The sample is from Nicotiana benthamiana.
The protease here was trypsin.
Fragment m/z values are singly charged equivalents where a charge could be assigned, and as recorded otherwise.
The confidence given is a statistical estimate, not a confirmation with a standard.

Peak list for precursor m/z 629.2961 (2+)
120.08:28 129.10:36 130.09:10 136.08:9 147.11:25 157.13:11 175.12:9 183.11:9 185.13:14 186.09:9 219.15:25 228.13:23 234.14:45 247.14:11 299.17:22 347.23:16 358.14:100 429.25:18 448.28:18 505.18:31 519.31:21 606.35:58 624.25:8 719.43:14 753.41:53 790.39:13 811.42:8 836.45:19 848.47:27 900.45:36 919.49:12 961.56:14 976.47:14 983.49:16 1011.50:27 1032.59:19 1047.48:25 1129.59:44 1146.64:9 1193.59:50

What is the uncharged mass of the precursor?
Neutral mass: 1256.578 Da; formula: (m/z − 1.00728) × 2.

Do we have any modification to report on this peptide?
Yes. What should be reported: cyclisation to pyroglutamate on the N-terminus, oxidation on M3 and oxidation on M4.

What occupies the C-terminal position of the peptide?
That is lysine (K).

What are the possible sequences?
[Gln->pyro-Glu]-QVM[Oxidation]M[Oxidation]FSATLSK
Posterior probability: 0.99
Other contenders: none in contention

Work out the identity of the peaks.
- 120.08: immonium F
- 129.10: y1-H2O+
- 130.09: y1-NH3+
- 147.11: y1+
- 183.11: a2+
- 234.14: y2+
- 347.23: y3+
- 358.14: b3+
- 448.28: y4+
- 505.18: b4+
- 519.31: y5+
- 606.35: y6+
- 753.41: y7+
- 836.45: y8-CH4SO+
- 900.45: y8+
- 983.49: y9-CH4SO+
- 1047.48: y9+